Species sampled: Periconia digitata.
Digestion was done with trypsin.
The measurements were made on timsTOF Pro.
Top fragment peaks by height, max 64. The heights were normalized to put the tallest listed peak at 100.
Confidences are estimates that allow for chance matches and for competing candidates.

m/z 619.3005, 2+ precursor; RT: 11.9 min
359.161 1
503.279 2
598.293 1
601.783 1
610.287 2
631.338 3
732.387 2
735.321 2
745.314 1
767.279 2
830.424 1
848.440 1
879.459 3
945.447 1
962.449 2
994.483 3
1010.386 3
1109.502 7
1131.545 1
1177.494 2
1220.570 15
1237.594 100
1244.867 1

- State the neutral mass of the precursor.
  (m/z − 1.00728) × 2 = 1236.586 Da.

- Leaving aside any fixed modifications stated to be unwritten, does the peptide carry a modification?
  No modification to report.

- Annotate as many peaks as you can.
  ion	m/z
b3	359.161
y4	503.279
y5	631.338
y6	732.387
b6	735.321
y7	879.459
b8-NH3	945.447
b8	962.449
y8	994.483
y9	1109.502
precursor	1237.594

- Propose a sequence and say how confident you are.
  KDDFTQLNEK, probability 99%

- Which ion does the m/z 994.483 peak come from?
  m/z 994.483, ion y8, the last 8 residues (DFTQLNEK), charge 1+.

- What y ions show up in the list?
  y4, y5, y6, y7, y8 and y9.

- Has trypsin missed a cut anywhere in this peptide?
  Yes: after K1 (1 in all).

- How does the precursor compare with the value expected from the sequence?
  m/z calculated: 619.3066. Resulting error: -9.8 ppm.